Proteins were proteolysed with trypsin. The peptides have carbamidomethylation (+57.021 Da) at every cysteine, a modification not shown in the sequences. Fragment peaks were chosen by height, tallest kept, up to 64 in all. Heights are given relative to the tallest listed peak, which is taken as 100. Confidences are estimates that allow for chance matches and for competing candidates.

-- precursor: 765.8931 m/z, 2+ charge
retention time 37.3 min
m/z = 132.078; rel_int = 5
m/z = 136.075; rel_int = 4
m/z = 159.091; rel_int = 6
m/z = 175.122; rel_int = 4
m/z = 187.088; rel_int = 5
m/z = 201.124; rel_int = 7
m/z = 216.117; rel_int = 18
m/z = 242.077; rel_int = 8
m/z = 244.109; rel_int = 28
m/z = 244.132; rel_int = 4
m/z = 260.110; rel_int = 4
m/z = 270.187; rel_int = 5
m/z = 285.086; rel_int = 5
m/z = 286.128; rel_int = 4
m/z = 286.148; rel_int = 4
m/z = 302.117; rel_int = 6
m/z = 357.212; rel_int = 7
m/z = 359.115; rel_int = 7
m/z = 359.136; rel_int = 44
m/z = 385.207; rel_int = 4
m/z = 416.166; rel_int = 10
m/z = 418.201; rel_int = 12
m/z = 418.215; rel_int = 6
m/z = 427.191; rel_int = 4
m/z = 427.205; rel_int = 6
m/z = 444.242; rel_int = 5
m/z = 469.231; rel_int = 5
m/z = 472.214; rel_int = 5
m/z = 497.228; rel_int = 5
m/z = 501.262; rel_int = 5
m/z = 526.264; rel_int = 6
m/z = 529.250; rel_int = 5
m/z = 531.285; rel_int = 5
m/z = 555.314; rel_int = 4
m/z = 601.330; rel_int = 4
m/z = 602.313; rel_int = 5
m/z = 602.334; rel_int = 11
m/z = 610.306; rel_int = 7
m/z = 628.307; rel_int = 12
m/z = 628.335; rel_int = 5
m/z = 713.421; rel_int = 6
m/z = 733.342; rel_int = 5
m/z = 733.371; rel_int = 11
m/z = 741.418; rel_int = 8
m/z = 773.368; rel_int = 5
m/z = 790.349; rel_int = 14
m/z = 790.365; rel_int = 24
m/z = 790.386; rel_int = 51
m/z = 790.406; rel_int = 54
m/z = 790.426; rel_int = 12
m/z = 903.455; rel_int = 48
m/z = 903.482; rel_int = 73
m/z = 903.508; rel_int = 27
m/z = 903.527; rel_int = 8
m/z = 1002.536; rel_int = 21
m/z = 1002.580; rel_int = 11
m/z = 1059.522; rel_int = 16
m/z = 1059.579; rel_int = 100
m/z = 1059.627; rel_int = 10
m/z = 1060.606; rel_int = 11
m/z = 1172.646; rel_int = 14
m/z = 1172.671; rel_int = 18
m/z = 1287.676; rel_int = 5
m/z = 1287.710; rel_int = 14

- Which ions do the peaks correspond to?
  175.122 -> y1; 418.201 -> y4; 531.285 -> y5; 602.334 -> y6; 733.371 -> y7; 790.386 -> y8; 903.482 -> y9; 1002.536 -> y10; 1059.579 -> y11; 1172.646 -> y12; 1287.676 -> y13; 244.109 -> b2; 359.136 -> b3; 472.214 -> b4; 529.250 -> b5; 628.307 -> b6; 286.148 -> y2-H2O; 773.368 -> y8-NH3; 610.306 -> b6-H2O; 216.117 -> a2; 260.110 -> int(GMA); 385.207 -> int(DIGV); 159.091 -> imm(W)

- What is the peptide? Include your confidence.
  GWDIGVIGMAIGGER (confidence 99%)

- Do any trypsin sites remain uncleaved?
  No missed cleavages.

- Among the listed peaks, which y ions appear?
  y1, y4, y5, y6, y7, y8, y9, y10, y11, y12 and y13.